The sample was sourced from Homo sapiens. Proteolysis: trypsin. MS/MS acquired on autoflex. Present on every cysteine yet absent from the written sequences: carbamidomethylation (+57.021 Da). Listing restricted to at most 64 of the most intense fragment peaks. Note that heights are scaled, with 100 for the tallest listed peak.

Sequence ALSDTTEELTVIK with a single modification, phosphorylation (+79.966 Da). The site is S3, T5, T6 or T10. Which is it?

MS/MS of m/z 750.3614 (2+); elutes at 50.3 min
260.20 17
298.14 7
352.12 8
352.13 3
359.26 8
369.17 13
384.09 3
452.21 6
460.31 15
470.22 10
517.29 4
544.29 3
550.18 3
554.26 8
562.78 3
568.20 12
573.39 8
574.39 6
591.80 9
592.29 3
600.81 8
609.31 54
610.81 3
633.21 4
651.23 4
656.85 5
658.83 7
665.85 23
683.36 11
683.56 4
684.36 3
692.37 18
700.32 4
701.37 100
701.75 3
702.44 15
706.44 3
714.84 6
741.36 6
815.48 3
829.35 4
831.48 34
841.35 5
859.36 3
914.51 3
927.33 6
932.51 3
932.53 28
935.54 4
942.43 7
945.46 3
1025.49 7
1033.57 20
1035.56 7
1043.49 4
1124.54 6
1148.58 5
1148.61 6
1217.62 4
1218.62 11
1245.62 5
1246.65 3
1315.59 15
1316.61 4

The observation of b3 at 352.12, y9 at 1033.57 and y10 at 1148.61 is consistent with S3 and inconsistent with T5. The assignment to S3 agrees with b5 at 568.20, y8 at 932.53 and y9 at 1033.57, while the assignment to T6 does not. The site that agrees with y7 at 831.48, y8 at 932.53 and y9 at 1033.57 is S3 and not T10. The site is S3: ALS[Phospho]DTTEELTVIK.

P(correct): 99%
Marked peaks:
parent-H3PO4++: 701.37
y11-H3PO4++: 609.31
y7: 831.48
y8: 932.53
y12-H3PO4++: 665.85
y9: 1033.57
y2: 260.20
y11: 1315.59
y4: 460.31
y6: 702.44
b4-H3PO4: 369.17
b5: 568.20
b5-H3PO4: 470.22
b3: 352.12
y5: 573.39
y3: 359.26
b9-H3PO4: 942.43
b8: 927.33
parent-H2O++: 741.36
y12++: 714.84
y10: 1148.61
y11-H3PO4: 1217.62
b6-H2O: 651.23
b8-H3PO4: 829.35
y9++: 517.29
b7-H3PO4: 700.32
b10-H3PO4: 1043.49
y8-H2O: 914.51
b5-H2O: 550.18